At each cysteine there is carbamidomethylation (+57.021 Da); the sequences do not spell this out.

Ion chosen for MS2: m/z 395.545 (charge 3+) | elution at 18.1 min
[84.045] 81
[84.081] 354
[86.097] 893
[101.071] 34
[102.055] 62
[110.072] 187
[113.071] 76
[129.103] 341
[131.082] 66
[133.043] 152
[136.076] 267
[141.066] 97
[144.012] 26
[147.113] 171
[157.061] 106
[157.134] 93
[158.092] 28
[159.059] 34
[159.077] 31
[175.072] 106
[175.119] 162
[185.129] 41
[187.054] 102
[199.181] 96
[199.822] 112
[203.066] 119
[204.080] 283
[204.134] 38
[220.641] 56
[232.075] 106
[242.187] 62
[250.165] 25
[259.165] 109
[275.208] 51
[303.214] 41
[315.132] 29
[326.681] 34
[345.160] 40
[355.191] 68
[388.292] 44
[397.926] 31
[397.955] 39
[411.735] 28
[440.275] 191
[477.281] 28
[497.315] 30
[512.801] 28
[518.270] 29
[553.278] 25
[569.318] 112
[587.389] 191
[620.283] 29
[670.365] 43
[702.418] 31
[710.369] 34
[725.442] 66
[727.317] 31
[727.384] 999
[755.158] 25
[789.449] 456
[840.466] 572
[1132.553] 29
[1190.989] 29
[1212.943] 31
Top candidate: CAILGTEHKR
Probability: 0.99
Modified residues: only the fixed ones
Theoretical neutral mass: 1183.6132 Da
Bond coverage: 9 of 9
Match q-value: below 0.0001
Fragment assignments: Imm-E-H2O at 84.05; Imm-K-NH3 at 84.08; Imm-L/I at 86.10; Imm-E at 102.06; Imm-H at 110.07; internal-GT-CO at 131.08; a(1) at 133.04; internal-GT-H2O at 141.07; internal-AI-CO at 157.13; y(1)-NH3 at 158.09; internal-GT at 159.08; y(1) at 175.12; internal-AI at 185.13; a(2) at 204.08; y(3)++ at 220.64; b(2) at 232.08; y(2) at 303.21; y(5)-H2O++ at 326.68; b(3) at 345.16; y(6)-H2O++ at 355.19; y(7)-H2O++ at 411.74; y(3) at 440.28; y(8)++ at 477.28; y(9)++ at 512.80; y(4) at 569.32; y(5) at 670.37; y(6) at 727.38; y(7) at 840.47

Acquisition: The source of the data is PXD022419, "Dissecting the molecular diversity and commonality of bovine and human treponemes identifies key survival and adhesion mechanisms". Experimental condition: organism: Treponema phagedenis; material: cell pellet. The proteins were cleaved with trypsin. Analysis was carried out on Q Exactive.